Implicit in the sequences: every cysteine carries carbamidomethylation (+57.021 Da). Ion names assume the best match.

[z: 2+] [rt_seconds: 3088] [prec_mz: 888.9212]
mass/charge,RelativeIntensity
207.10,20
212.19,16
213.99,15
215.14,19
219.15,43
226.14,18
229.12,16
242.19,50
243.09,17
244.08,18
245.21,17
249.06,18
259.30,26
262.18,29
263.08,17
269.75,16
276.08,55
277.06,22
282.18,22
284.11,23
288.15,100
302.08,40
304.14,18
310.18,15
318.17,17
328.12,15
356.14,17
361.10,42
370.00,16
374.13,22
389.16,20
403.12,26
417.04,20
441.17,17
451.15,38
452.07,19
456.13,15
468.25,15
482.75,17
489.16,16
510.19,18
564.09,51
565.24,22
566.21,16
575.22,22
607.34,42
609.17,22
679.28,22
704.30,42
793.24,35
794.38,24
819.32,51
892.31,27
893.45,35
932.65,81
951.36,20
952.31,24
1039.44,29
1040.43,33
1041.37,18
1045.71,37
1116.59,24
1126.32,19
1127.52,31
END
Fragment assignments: 288.15 = y2, 403.12 = y3, 575.22 = y5, 704.30 = y6, 819.32 = y7, 932.65 = y8, 1045.71 = y9, 1116.59 = y10, 607.34 = y11^2, 302.08 = b3, 564.09 = b5, 284.11 = b3-18, 565.24 = b5+i
Candidates, best first:
#1 GDEFDPALLDEATDLR | 0.99
Mods: none | Chemical formula: C76H117N19O30 | Calculated monoisotopic mass: 1775.8214 Da | Precursor error: +3.6 ppm | Backbone bonds with an ion: 10 of 15 | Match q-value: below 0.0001 | Protein match: ATP-dependent helicase/nuclease subunit A (addA, P23478) | Taxon: Bacillus subtilis | Precursor neutral mass: 1775.828 Da

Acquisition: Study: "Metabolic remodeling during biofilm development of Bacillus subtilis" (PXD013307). Taxon: Bacillus subtilis subsp. subtilis NCIB 3610 = ATCC 6051 = DSM 10. Recorded for this sample: strain: NCIB 3610; material: pellicle biofilm cells; time: 28 h. Digestion of the proteins employed trypsin. Precursor fragmentation: HCD. Fragments were measured at unit resolution, so match them within 0.5 m/z.